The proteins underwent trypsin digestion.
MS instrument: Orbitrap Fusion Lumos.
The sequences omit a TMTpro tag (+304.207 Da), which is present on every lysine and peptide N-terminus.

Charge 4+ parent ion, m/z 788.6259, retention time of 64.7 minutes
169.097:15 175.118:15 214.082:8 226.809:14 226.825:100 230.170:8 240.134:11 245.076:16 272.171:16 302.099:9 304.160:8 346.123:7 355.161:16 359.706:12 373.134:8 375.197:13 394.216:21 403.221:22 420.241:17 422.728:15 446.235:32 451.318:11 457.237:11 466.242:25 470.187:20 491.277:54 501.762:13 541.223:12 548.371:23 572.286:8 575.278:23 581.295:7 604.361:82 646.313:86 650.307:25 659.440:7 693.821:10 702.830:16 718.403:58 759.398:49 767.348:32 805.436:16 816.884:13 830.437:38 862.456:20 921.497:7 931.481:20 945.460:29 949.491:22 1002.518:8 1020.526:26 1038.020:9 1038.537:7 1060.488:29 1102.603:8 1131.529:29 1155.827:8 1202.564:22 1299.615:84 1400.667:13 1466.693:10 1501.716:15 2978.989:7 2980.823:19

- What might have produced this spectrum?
  1. DALNSGSAGTEDEVTTPAADN[+0.9840]AIAEAAER | 99%

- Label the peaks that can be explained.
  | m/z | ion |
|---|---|
| 169.10 | internal-PA |
| 175.12 | y1 |
| 240.13 | internal-PAA |
| 245.08 | internal-ED |
| 302.10 | internal-ADN[+0.9840] |
| 304.16 | y2 |
| 346.12 | internal-TED |
| 355.16 | internal-PAAD |
| 373.13 | internal-AADN[+0.9840] |
| 375.20 | y3 |
| 420.24 | b1 |
| 446.24 | y4 |
| 470.19 | internal-PAADN[+0.9840] |
| 491.28 | b2 |
| 541.22 | internal-PAADN[+0.9840]A |
| 575.28 | y5 |
| 604.36 | b3 |
| 646.31 | y6 |
| 650.31 | y13++ |
| 718.40 | b4 |
| 759.40 | y7 |
| 805.44 | b5 |
| 830.44 | y8 |
| 862.46 | b6 |
| 921.50 | a7 |
| 931.48 | b7-H2O |
| 945.46 | y9 |
| 949.49 | b7 |
| 1002.52 | b8-H2O |
| 1020.53 | b8 |
| 1060.49 | y10 |
| 1131.53 | y11 |
| 1202.56 | y12 |
| 1299.62 | y13 |
| 1400.67 | y14 |
| 1501.72 | y15 |

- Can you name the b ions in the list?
  b1, b2, b3, b4, b5, b6, b7 and b8.

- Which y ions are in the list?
  y1, y2, y3, y4, y5, y6, y7, y8, y9, y10, y11, y12, y13, y14 and y15.

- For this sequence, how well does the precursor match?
  The deviation from the calculated m/z of 788.6263 is -0.5 ppm.